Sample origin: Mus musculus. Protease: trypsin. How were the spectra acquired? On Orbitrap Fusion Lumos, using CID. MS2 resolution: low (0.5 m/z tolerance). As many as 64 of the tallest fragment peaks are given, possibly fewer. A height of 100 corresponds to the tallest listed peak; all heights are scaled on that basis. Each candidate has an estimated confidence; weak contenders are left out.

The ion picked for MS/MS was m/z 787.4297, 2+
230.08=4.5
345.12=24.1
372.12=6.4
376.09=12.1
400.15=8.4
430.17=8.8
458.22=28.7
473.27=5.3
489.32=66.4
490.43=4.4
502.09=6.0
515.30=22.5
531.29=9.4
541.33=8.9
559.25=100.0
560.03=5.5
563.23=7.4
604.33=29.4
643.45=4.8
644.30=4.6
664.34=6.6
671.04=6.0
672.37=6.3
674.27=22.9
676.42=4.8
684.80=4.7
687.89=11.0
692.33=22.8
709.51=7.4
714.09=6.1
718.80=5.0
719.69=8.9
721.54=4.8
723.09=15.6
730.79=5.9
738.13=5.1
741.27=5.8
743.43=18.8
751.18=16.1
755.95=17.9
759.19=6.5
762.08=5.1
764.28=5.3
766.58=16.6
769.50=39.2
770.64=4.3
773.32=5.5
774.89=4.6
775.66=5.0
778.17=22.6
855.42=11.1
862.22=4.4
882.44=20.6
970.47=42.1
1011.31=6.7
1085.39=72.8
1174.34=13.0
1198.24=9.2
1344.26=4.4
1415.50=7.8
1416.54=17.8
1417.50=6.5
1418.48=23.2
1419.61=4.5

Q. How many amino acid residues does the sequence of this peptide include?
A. Residues: 9.

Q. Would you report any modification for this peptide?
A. Yes, this peptide has a TMT 6/10/11-plex tag on the N-terminus and a TMT 6/10/11-plex tag on K9.

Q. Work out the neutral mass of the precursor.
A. Neutral mass = 2 × (m/z − 1.00728) = 1572.845 Da.

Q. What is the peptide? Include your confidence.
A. (+229.16)-GLYEYDDLK(+229.16)
Assignment confidence: secure, 99%

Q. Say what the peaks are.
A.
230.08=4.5 ?
345.12=24.1 ?
372.12=6.4 a2
376.09=12.1 y1
400.15=8.4 b2
430.17=8.8 ?
458.22=28.7 ?
473.27=5.3 ?
489.32=66.4 y2
490.43=4.4 y2 iso1
502.09=6.0 ?
515.30=22.5 ?
531.29=9.4 ?
541.33=8.9 ?
559.25=100.0 ?
560.03=5.5 ?
563.23=7.4 b3
604.33=29.4 y3
643.45=4.8 ?
644.30=4.6 ?
664.34=6.6 a4
671.04=6.0 ?
672.37=6.3 ?
674.27=22.9 b4-H2O
676.42=4.8 ?
684.80=4.7 ?
687.89=11.0 ?
692.33=22.8 b4
709.51=7.4 ?
714.09=6.1 ?
718.80=5.0 ?
719.69=8.9 ?
721.54=4.8 ?
723.09=15.6 ?
730.79=5.9 ?
738.13=5.1 ?
741.27=5.8 ?
743.43=18.8 ?
751.18=16.1 ?
755.95=17.9 ?
759.19=6.5 ?
762.08=5.1 ?
764.28=5.3 ?
766.58=16.6 ?
769.50=39.2 ?
770.64=4.3 ?
773.32=5.5 ?
774.89=4.6 ?
775.66=5.0 ?
778.17=22.6 precursor-H2O 2+
855.42=11.1 b5
862.22=4.4 ?
882.44=20.6 y5
970.47=42.1 b6
1011.31=6.7 ?
1085.39=72.8 b7
1174.34=13.0 ?
1198.24=9.2 ?
1344.26=4.4 ?
1415.50=7.8 ?
1416.54=17.8 ?
1417.50=6.5 ?
1418.48=23.2 ?
1419.61=4.5 ?

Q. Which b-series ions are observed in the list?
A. b2, b3, b4, b5, b6 and b7.